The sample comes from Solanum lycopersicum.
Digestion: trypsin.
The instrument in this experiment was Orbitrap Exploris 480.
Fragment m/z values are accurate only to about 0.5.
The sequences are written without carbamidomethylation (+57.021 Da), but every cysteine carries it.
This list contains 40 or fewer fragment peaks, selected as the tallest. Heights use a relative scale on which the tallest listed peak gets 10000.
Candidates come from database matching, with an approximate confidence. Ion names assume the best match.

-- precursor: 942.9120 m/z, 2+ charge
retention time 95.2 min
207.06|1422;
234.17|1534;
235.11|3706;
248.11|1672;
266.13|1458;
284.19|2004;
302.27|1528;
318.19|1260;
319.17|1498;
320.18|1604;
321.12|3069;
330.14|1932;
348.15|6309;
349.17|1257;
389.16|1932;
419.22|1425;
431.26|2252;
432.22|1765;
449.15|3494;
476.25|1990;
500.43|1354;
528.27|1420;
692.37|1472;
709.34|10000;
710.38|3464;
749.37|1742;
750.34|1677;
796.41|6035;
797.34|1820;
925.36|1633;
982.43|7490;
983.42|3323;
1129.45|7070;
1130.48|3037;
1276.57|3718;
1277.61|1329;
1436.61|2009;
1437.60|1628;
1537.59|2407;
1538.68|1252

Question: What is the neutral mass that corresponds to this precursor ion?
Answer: 1883.809 Da [(m/z − 1.00728) × 2].

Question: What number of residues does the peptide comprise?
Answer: Length: 16 residues.

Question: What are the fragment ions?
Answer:
- y6, 709.34
- y9, 982.43
- y10, 1129.45
- b3, 348.15
- y7, 796.41
- y11, 1276.57
- b2, 235.11
- b4 or y4, 449.15
- y6 isotope, 710.38
- y9 isotope, 983.42
- y3, 321.12
- y10 isotope, 1130.48
- y13, 1537.59
- y4-H2O or b4-H2O, 431.26
- y12 or b12, 1436.61
- b3-H2O, 330.14
- y7 isotope, 797.34
- y8, 925.36
- a3, 320.18
- y2, 234.17
- y6-NH3, 692.37
- a2, 207.06
- y11 isotope, 1277.61
- y13 isotope, 1538.68

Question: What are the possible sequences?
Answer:
#1 M[+15.9949]SITCFFGESPYQSSK, very strong

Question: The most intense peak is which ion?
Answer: The signal at m/z 709.34 corresponds to y6, namely the last 6 residues (PYQSSK), charge 1+.

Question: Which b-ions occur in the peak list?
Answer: b2 and b3.

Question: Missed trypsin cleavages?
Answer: Zero.

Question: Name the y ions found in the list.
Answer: y2, y3, y6, y7, y8, y9, y10, y11 and y13.